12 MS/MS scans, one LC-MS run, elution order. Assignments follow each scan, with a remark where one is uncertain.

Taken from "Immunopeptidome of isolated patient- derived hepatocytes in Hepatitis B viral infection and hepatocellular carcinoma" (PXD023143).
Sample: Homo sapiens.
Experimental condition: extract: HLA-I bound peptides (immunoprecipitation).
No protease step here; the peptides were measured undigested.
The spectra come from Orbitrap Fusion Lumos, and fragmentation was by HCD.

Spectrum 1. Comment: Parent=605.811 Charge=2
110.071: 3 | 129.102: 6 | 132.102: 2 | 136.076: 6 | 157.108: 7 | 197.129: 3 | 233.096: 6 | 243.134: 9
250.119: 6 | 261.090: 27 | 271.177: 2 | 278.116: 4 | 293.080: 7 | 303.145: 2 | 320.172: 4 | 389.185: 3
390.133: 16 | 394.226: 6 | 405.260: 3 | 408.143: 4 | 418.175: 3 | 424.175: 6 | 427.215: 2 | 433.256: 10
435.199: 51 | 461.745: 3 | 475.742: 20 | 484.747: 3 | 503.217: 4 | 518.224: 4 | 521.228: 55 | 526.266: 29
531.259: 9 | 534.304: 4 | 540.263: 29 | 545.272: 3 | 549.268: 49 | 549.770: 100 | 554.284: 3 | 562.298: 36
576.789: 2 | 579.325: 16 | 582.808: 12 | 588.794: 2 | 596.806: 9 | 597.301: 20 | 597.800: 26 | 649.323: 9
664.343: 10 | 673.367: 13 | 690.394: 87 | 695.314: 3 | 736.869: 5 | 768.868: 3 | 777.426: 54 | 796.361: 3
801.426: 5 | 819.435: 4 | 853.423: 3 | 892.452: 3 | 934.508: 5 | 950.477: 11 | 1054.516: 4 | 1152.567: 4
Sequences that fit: no reliable match

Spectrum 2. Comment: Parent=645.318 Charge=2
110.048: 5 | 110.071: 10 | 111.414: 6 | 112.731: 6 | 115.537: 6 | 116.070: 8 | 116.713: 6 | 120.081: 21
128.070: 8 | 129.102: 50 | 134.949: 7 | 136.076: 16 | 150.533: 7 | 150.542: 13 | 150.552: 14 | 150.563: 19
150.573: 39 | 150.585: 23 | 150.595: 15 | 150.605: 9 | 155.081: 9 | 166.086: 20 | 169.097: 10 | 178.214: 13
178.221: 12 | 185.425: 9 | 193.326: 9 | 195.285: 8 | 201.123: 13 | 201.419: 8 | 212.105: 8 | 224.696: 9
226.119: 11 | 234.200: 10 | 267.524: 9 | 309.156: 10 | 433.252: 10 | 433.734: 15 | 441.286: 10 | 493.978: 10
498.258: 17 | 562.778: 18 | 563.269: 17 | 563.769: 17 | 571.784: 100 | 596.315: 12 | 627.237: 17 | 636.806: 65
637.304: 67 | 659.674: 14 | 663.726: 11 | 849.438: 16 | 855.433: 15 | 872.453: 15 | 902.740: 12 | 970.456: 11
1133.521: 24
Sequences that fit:
#1 RYIYNREEF (confidence 0.98)
Molecular formula: C59H84N16O17
What each peak is: 120.08 immonium F | 136.08 immonium Y | 166.09 y1 | 433.25 b3 | 433.73 b6++ | 498.26 b7++ | 562.78 b8++ | 596.32 b4 | 636.81 precursor-NH3++ | 637.30 precursor-NH3++ isotope | 849.44 b6-NH3 | 970.46 y7 | 1133.52 y8

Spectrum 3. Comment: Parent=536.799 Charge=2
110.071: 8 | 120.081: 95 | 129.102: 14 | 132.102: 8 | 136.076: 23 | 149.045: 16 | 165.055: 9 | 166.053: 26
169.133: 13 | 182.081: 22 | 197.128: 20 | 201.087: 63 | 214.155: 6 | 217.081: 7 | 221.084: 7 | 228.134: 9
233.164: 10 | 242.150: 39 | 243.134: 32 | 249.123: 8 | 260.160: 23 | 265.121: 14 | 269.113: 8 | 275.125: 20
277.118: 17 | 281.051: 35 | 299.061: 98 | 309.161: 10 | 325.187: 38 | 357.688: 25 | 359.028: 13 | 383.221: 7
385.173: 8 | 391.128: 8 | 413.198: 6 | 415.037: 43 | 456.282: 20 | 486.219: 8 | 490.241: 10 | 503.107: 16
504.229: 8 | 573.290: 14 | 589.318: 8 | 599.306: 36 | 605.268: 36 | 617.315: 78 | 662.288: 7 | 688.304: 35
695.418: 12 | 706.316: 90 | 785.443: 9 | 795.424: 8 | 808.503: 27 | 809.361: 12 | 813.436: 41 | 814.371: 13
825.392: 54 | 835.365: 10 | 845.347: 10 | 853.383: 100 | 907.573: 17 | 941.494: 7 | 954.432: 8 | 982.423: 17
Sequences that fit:
#1 HHQTIPVQI (confidence 0.98)
Molecular formula: C48H77N15O13
What each peak is: 110.07 immonium H | 132.10 y1 | 242.15 y2-H2O | 243.13 y2-NH3 | 260.16 y2 | 275.13 b2 | 309.16 b5++ | 325.19 internal PVQ | 357.69 b6++ | 385.17 b3-H2O | 456.28 y4 | 486.22 b4-H2O | 504.23 b4 | 589.32 a5 | 599.31 b5-H2O | 617.32 b5 | 785.44 a7 | 795.42 b7-H2O | 813.44 b7 | 941.49 b8

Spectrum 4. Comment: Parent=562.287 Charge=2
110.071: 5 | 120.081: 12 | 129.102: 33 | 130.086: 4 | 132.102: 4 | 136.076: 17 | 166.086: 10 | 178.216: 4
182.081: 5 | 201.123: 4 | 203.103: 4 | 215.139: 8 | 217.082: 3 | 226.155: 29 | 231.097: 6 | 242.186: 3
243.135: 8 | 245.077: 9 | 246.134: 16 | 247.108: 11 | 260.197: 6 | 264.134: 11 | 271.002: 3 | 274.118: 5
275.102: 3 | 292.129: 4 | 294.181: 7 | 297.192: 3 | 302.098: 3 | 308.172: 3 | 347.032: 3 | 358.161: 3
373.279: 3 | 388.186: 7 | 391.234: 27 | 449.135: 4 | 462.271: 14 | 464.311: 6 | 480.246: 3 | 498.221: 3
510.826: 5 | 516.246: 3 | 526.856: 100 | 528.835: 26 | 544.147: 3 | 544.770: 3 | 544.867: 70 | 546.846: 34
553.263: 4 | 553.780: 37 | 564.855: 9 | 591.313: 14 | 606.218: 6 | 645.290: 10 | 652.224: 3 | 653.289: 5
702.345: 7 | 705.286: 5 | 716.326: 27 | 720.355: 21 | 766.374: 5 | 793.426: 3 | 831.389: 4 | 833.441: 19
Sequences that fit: unassigned

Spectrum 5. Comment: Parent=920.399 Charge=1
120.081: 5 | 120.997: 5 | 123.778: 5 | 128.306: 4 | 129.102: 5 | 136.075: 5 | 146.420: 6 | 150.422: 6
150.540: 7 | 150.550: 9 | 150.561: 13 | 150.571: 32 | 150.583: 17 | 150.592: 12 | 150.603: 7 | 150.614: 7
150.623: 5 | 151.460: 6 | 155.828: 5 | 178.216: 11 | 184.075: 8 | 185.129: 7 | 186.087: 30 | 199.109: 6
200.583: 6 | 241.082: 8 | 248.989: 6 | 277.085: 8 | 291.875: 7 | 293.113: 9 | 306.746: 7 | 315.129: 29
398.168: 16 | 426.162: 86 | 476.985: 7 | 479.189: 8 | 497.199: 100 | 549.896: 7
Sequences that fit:
#1 (pyro)-QEGQALEY (confidence 0.80)
#2 something else (confidence 0.20)
What each peak is: 136.08 immonium Y | 241.08 b2 | 293.11 y2-H2O | 315.13 internal EGQ | 398.17 a4 | 426.16 b4 | 479.19 b5-H2O | 497.20 b5

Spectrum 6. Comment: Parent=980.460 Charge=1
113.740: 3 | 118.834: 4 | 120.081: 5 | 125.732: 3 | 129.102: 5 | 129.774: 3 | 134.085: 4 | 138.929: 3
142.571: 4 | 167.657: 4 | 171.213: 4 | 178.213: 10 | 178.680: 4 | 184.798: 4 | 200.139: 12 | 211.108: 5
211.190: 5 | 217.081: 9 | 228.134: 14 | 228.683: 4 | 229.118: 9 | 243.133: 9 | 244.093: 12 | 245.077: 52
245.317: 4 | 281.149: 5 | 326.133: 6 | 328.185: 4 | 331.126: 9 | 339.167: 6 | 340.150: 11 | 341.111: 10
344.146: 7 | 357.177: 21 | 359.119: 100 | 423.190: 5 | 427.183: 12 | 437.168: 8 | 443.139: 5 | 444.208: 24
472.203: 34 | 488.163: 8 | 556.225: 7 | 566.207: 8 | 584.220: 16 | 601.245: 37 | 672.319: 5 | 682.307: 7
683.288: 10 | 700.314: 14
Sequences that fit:
#1 DENIEVVY (confidence 0.85)
#2 DEVQEVVY (confidence 0.05)
More than one sequence is compatible with the scan.
Molecular formula: C43H65N9O17
What each peak is (first sequence): 200.14 internal NI-CO | 211.11 internal EV-H2O | 217.08 a2 | 228.13 internal NI | 229.12 internal EV | 243.13 internal IE | 244.09 internal EN | 245.08 b2 | 281.15 y2 | 328.19 internal EVV | 331.13 a3 | 339.17 internal ENI-H2O | 357.18 internal ENI | 359.12 b3 | 444.21 a4 | 472.20 b4 | 584.22 b5-NH3 | 601.25 b5 | 672.32 a6 | 682.31 b6-H2O | 683.29 b6-NH3 | 700.31 b6

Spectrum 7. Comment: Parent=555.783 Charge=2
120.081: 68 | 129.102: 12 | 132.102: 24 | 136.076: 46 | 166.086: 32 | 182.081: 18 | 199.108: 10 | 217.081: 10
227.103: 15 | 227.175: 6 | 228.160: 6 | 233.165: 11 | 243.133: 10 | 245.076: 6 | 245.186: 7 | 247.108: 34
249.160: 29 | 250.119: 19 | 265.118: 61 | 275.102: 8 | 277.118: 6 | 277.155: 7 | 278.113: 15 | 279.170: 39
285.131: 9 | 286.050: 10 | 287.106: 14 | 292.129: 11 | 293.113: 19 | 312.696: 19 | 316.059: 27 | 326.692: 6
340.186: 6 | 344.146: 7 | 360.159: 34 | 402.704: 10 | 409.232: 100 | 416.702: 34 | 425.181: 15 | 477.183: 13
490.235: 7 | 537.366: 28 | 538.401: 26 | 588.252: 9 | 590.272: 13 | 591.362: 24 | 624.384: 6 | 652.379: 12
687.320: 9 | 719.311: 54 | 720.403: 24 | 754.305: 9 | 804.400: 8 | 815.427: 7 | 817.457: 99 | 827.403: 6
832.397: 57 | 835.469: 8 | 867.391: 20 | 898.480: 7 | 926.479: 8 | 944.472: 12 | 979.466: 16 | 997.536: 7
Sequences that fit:
#1 SHDHLELFL (confidence 0.85)
#2 something else (confidence 0.15)
Molecular formula: C51H75N13O15
What each peak is: 120.08 immonium F | 132.10 y1 | 279.17 y2 | 360.16 b6++ | 416.70 b7++ | 477.18 b4 | 490.24 b8++ | 590.27 b5 | 719.31 b6 | 804.40 a7 | 832.40 b7 | 979.47 b8

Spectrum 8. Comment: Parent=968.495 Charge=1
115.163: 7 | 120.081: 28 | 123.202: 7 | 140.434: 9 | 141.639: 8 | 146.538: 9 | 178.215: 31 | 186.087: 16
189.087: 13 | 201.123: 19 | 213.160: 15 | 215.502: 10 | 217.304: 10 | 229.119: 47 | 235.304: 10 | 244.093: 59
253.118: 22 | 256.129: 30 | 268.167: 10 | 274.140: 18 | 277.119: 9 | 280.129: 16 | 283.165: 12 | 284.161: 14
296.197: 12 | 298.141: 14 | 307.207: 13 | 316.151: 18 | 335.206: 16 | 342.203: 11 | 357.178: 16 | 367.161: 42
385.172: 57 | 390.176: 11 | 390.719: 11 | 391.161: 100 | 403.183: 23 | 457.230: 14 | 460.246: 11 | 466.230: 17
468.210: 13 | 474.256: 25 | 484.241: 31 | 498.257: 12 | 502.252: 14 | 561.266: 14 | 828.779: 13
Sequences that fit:
#1 VESSVLTSF (confidence 0.90)
Molecular formula: C43H69N9O16
What each peak is: 120.08 immonium F | 201.12 a2 | 229.12 b2 | 253.12 y2 | 256.13 internal SSV-H2O | 274.14 internal SSV | 316.15 b3 | 385.17 b4-H2O | 403.18 b4 | 474.26 a5 | 484.24 b5-H2O | 502.25 b5

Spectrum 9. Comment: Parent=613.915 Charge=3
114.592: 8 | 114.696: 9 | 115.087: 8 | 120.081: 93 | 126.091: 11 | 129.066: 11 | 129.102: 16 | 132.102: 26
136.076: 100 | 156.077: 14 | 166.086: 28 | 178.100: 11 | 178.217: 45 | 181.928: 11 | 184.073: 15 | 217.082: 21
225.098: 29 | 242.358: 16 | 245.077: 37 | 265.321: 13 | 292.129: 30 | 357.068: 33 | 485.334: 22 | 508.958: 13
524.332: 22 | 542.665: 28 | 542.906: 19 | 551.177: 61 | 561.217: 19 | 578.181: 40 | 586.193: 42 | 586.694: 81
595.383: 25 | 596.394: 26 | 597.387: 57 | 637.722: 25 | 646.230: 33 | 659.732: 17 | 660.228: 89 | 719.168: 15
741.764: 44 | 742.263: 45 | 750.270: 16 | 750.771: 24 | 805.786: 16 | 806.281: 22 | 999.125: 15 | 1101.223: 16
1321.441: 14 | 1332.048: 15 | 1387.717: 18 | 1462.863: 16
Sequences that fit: not identified

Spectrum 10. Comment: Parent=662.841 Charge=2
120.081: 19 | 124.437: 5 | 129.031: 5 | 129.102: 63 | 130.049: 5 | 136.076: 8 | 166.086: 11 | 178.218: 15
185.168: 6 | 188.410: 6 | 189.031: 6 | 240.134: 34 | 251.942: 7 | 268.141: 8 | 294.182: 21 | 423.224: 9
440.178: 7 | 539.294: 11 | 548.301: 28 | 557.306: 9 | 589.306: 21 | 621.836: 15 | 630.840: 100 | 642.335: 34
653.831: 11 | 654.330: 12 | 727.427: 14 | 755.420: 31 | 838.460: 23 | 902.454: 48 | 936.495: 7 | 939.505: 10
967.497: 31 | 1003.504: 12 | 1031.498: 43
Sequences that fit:
#1 (pyro)-QRFLNLM(ox)EKF (confidence 0.98)
Molecular formula: C61H93N15O16S
What each peak is: 120.08 immonium F | 166.09 y1 | 268.14 b2 | 294.18 y2 | 423.22 y3 | 630.84 precursor-CH4SO++ | 642.34 b5 | 653.83 precursor-H2O++ | 654.33 precursor-NH3++ | 727.43 a6 | 755.42 b6 | 838.46 b7-CH4SO | 902.45 b7 | 967.50 b8-CH4SO | 1003.50 a8 | 1031.50 b8

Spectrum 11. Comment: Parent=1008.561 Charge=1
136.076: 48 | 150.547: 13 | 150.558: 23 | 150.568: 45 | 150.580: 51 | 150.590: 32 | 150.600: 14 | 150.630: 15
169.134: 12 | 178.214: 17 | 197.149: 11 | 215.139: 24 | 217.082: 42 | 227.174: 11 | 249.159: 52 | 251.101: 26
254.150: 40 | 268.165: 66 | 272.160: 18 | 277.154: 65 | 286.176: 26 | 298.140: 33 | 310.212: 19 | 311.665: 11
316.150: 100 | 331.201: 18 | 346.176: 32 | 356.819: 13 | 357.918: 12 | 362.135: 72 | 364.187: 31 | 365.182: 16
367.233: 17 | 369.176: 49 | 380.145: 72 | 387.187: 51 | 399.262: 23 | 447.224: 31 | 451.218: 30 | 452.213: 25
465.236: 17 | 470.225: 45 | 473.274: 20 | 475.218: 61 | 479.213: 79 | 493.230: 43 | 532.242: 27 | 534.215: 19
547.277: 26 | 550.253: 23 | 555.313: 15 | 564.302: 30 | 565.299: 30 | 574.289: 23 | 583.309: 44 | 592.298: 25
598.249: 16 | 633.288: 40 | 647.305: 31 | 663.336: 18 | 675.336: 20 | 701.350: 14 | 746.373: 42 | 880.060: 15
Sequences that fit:
#1 IYSEVATLI (confidence 0.90)
Molecular formula: C47H77N9O15
What each peak is: 136.08 immonium Y | 227.17 y2-H2O | 249.16 a2 | 254.15 internal VAT-H2O | 268.17 internal ATL-H2O | 272.16 internal VAT | 277.15 b2 | 286.18 internal ATL | 298.14 internal SEV-H2O | 316.15 internal SEV | 362.14 internal YSE-H2O | 364.19 b3 | 380.15 internal YSE | 387.19 internal SEVA | 399.26 y4-H2O | 465.24 a4 | 475.22 b4-H2O | 479.21 internal YSEV | 493.23 b4 | 564.30 a5 | 574.29 b5-H2O | 592.30 b5 | 663.34 b6 | 746.37 b7-H2O

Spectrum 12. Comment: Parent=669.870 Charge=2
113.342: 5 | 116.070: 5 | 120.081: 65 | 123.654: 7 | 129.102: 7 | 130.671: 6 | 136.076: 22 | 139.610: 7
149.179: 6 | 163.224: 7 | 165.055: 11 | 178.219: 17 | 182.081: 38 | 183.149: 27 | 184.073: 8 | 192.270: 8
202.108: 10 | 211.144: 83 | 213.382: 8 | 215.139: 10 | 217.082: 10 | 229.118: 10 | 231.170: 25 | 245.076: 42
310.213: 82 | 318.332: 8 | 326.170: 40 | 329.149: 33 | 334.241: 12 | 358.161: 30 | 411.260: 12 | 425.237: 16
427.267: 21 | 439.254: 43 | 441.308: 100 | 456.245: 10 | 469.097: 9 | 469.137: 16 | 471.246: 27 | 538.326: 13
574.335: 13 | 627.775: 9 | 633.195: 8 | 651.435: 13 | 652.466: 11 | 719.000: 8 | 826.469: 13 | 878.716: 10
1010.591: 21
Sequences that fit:
#1 DELLLKNIAFY (confidence 0.95)
Molecular formula: C64H99N13O18
What each peak is: 120.08 immonium F | 136.08 immonium Y | 182.08 y1 | 217.08 a2 | 245.08 b2 | 329.15 y2 | 358.16 b3 | 427.27 internal KNIA | 471.25 b4 | 826.47 b7 | 1010.59 b9